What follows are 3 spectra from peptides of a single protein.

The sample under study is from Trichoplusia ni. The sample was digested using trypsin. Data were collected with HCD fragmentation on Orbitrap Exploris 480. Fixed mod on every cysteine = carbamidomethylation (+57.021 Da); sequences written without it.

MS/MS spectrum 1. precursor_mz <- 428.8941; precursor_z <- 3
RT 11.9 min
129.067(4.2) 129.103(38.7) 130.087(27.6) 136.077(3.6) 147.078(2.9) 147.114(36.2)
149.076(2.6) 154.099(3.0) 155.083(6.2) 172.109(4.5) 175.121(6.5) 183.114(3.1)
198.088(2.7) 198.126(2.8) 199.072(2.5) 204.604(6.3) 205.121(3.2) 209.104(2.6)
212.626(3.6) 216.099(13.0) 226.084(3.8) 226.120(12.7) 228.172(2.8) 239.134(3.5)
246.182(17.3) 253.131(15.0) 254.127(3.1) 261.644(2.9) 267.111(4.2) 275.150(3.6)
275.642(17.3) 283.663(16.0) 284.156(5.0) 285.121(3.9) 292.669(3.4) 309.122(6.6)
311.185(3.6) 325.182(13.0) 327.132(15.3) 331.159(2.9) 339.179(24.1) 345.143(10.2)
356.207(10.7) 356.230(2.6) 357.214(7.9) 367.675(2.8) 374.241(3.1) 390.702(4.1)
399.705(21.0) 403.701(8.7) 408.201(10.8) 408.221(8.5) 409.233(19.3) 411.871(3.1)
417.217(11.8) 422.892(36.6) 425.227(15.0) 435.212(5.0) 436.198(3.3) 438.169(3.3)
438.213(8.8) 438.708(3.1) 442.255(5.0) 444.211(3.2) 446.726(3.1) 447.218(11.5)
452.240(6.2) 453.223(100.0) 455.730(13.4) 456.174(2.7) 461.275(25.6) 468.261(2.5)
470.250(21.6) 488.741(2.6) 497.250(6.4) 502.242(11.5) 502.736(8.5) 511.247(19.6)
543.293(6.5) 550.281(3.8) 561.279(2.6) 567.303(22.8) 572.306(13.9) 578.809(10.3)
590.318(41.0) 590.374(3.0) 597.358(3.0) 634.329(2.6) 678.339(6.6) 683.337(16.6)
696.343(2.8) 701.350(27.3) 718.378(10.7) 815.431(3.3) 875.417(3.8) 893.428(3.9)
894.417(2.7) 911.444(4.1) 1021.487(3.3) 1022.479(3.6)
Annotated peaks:
- 147.11: y1+
- 246.18: y2+
- 374.24: y3+
- 461.28: y4+
- 590.32: y5+
- 718.38: y6+
- 815.43: y7+
- 408.22: y7++
- 543.29: y9++
- 578.81: y10++
- 356.21: b3+
- 470.25: b4+
- 567.30: b5+
- 284.16: b5++
- 911.44: b8+
- 129.10: y1-H2O+
- 130.09: y1-NH3+
- 228.17: y2-H2O+
- 356.23: y3-H2O+
- 357.21: y3-NH3+
- 572.31: y5-H2O+
- 701.35: y6-NH3+
- 399.71: y7-NH3++
- 339.18: b3-NH3+
- 452.24: b4-H2O+
- 453.22: b4-NH3+
- 550.28: b5-NH3+
- 275.15: b5-H2O++
- 275.64: b5-NH3++
- 678.34: b6-NH3+
- 403.70: b7-H2O++
- 893.43: b8-H2O+
- 894.42: b8-NH3+
- 447.22: b8-H2O++
- 1021.49: b9-H2O+
- 1022.48: b9-NH3+
- 511.25: b9-H2O++
- 561.28: b10-NH3++
- 172.11: a2+
- 442.26: a4+
- 422.89: precursor-H2O+++
- 198.09: int(SQ-H2O)
- 198.13: int(PQ-CO)
- 216.10: int(SQ)
- 226.12: int(PQ)
- 327.13: int(QES-H2O)
- 345.14: int(QES)
- 444.21: int(ESQV)
Peptide matches:
1. QARNPQESQVK - 99%

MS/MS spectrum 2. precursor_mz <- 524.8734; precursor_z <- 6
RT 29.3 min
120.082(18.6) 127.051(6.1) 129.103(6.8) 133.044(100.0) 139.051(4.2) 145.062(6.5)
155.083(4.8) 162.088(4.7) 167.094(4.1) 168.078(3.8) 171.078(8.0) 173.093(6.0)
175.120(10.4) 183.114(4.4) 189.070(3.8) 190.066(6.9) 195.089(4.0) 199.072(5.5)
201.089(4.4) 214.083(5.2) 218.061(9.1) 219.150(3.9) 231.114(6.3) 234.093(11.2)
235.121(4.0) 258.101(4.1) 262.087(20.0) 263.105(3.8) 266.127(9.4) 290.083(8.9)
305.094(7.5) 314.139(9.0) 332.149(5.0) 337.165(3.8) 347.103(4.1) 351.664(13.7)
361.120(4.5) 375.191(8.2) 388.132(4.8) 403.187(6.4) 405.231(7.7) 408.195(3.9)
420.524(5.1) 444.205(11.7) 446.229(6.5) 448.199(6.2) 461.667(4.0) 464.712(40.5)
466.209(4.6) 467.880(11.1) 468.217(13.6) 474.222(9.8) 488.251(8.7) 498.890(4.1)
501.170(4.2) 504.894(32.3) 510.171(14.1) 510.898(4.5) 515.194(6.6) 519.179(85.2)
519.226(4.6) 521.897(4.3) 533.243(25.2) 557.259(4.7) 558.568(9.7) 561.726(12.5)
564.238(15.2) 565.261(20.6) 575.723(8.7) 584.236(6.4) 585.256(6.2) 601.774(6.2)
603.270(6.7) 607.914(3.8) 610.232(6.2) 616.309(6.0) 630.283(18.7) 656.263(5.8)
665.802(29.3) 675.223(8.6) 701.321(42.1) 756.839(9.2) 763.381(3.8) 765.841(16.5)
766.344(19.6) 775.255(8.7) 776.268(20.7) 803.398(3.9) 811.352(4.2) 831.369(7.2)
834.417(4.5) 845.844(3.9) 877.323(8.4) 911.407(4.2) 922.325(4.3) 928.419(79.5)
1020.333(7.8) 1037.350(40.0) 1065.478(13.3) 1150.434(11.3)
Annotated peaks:
- 175.12: y1+
- 405.23: y3+
- 565.26: y4+
- 351.66: y5++
- 831.37: y6+
- 928.42: y7+
- 464.71: y7++
- 1065.48: y8+
- 533.24: y8++
- 601.77: y9++
- 630.28: y10++
- 420.52: y10+++
- 665.80: y11++
- 444.21: y11+++
- 701.32: y12++
- 467.88: y12+++
- 765.84: y13++
- 510.90: y13+++
- 564.24: y14+++
- 262.09: b2+
- 775.26: b6+
- 388.13: b6++
- 922.33: b7+
- 461.67: b7++
- 1037.35: b8+
- 519.18: b8++
- 1150.43: b9+
- 575.72: b9++
- 756.84: y13-H2O++
- 510.17: b8-H2O++
- 133.04: a1+
- 234.09: a2+
- 127.05: int(SG-H2O)
- 145.06: int(SG)
- 167.09: int(GH-CO)
- 173.09: int(EA-CO)
- 190.07: int(GC-CO)
- 195.09: int(GH)
- 201.09: int(EA)
- 218.06: int(GC)
- 235.12: int(HP)
- 263.11: int(DF)
- 266.13: int(AGH)
- 290.08: int(CE)
- 305.09: int(CSG)
- 332.15: int(GHH)
- 337.17: int(AAGH)
- 347.10: int(GCE)
- 361.12: int(CEA)
- 403.19: int(AGHH)
- 515.19: int(HDFD)
- 120.08: imm F
- 468.22: y12+++ isotope
- 766.34: y13++ isotope
Peptide matches:
1. CTTCHDFDLCSGCEAAGHHPEHCMVR - 99%

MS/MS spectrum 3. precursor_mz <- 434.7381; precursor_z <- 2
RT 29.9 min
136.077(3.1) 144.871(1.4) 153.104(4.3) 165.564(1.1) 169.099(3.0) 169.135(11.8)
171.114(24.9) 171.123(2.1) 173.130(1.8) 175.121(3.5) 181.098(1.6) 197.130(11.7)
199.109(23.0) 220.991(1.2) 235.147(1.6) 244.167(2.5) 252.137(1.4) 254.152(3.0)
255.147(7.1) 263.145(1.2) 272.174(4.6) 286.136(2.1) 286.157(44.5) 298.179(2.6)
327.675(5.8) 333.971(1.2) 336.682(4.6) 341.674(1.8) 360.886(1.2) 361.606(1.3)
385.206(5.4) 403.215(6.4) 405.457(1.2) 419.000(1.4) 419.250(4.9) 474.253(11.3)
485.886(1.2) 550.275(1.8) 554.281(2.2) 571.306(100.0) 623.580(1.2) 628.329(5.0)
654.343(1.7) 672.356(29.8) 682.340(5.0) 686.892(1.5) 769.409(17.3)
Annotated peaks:
- 175.12: y1+
- 272.17: y2+
- 403.22: y3+
- 474.25: y4+
- 571.31: y5+
- 286.16: y5++
- 672.36: y6+
- 336.68: y6++
- 769.41: y7+
- 385.21: y7++
- 197.13: b2+
- 298.18: b3+
- 255.15: y2-NH3+
- 554.28: y5-NH3+
- 654.34: y6-H2O+
- 327.68: y6-H2O++
- 169.14: a2+
- 169.10: int(PA)
- 171.11: int(PT-CO)
- 181.10: int(PT-H2O)
- 199.11: int(PT)
Peptide matches:
1. VPTPAMPR - 99%

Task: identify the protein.
Sequestosome-1-like isoform X1 (LOC113496361, A0A7E5VT66).

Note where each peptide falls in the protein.
CTTCHDFDLCSGCEAAGHHPEHCMVR (140-165), VPTPAMPR (166-173), QARNPQESQVK (287-297).

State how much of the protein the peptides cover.
covered=45; length=558 residues; coverage=8%